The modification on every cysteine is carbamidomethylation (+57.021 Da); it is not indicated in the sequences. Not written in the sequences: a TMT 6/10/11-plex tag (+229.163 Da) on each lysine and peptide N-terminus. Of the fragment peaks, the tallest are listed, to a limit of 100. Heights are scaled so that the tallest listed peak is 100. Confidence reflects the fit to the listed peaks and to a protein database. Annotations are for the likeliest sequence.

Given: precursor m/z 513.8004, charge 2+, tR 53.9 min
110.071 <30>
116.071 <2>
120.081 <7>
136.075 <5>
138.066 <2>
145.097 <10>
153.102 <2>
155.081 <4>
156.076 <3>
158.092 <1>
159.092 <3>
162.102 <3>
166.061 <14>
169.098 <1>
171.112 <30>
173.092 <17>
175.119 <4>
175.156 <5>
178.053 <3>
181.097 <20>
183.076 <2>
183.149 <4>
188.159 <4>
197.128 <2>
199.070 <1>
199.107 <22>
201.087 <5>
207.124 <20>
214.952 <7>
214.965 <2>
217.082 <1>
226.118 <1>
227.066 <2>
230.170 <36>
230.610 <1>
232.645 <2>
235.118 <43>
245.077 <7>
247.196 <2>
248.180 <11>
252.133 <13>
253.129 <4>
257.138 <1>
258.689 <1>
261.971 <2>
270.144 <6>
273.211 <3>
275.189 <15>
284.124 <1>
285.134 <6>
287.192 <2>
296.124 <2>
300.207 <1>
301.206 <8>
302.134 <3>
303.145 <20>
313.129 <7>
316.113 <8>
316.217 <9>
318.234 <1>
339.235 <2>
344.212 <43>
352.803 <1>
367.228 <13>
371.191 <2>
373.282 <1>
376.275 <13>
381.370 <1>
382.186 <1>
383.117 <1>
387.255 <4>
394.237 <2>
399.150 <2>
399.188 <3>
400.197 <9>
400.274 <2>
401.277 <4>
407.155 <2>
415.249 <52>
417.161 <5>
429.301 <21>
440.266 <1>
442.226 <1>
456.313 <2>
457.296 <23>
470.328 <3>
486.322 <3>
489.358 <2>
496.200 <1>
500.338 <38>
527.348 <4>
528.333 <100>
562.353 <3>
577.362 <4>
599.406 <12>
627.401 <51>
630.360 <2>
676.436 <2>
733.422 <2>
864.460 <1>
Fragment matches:
y2: 303.145
y3: 400.197
b1: 301.206
b2: 415.249
b3: 528.333
b4: 627.401
y2-H2O: 285.134
y3-H2O: 382.186
a1: 273.211
a2: 387.255
a3: 500.338
a4: 599.406
imm H: 110.071
imm F: 120.081
cleaved tag: 230.170
Ranked matches: {"ANLVPHF": 0.70}
Likely interfering peptide: HPLVMGNWK (3+), giving y1 376.275, y2 562.353, b3 577.362, b4 676.436, y4 733.422, y5 864.460

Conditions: enzyme=trypsin.